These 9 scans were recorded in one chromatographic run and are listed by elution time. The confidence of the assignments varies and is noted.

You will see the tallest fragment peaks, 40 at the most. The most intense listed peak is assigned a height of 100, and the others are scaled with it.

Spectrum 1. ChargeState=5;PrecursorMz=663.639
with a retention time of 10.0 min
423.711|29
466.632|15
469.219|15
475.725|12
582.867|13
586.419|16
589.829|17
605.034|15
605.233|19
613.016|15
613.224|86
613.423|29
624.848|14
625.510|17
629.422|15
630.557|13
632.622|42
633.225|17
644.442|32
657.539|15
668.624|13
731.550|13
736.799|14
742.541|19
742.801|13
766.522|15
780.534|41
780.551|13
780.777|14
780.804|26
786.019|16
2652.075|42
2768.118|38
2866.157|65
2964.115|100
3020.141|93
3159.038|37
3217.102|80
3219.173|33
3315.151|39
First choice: unassigned

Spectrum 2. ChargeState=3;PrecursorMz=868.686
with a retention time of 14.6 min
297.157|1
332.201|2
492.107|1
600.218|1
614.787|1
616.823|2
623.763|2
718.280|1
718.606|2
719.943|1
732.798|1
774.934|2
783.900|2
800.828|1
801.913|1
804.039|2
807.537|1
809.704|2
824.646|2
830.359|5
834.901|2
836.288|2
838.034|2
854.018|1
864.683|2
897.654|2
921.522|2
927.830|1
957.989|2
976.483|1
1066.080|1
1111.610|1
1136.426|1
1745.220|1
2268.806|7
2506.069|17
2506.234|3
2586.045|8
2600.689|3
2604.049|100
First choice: no peptide assigned

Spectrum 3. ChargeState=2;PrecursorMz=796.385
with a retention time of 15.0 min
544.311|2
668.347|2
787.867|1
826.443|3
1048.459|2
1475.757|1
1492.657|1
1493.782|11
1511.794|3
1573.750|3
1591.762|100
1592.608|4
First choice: unassigned

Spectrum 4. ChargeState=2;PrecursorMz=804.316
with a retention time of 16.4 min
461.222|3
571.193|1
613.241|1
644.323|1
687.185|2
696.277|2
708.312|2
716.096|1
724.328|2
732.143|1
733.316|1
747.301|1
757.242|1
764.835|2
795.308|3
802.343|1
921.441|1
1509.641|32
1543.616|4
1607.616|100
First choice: ETNISYS[Phospho]QEADDR
Posterior probability: 0.45
Could also be: ETNIS[Phospho]YSQEADDR [0.10]; anything else [0.45]
The doubt is over which residue is modified.
Explained peaks for the first candidate:
* 708.312 = b6
* 733.316 = y6
* 795.308 = prec-18^2
* 802.343 = y7-98
* 1607.616 = prec

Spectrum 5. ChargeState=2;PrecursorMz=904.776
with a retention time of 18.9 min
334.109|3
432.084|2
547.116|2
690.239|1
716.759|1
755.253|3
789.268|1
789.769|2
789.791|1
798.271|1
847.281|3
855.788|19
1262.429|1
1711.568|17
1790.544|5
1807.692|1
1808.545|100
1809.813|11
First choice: unassigned

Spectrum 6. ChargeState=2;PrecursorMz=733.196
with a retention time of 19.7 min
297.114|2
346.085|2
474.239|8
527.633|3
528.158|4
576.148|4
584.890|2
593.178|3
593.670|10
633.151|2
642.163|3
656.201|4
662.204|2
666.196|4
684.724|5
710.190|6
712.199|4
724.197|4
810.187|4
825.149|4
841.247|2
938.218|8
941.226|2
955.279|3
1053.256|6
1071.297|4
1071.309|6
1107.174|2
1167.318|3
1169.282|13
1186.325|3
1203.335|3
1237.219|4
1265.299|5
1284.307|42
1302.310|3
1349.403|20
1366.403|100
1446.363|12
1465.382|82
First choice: no reliable match

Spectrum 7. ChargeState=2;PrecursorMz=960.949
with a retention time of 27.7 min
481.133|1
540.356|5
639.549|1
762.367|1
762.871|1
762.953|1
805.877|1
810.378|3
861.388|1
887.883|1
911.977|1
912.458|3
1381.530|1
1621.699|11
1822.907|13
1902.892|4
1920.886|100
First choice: no reliable match

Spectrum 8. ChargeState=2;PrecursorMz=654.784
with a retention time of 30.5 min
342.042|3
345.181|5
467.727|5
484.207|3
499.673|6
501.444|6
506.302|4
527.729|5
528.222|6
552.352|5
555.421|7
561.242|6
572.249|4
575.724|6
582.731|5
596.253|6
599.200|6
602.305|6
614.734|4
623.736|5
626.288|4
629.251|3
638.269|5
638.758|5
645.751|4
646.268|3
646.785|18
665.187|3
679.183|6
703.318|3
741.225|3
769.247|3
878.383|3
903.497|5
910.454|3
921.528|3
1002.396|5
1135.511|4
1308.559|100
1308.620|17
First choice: DLSDPFNDEEK
Posterior probability: 0.50
Could also be: anything else [0.50]
Explained peaks:
* 528.222 = b5
* 646.268 = prec-17^2
* 878.383 = y7
* 1308.559 = prec

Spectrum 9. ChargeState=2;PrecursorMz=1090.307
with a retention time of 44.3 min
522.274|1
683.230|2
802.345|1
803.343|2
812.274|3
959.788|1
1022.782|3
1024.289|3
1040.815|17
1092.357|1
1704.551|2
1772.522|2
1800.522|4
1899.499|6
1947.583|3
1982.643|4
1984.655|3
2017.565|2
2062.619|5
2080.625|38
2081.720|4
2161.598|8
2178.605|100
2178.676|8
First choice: unknown

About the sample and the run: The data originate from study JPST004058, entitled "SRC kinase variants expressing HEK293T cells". Sample origin: Homo sapiens. The peptides come from proteins digested with trypsin.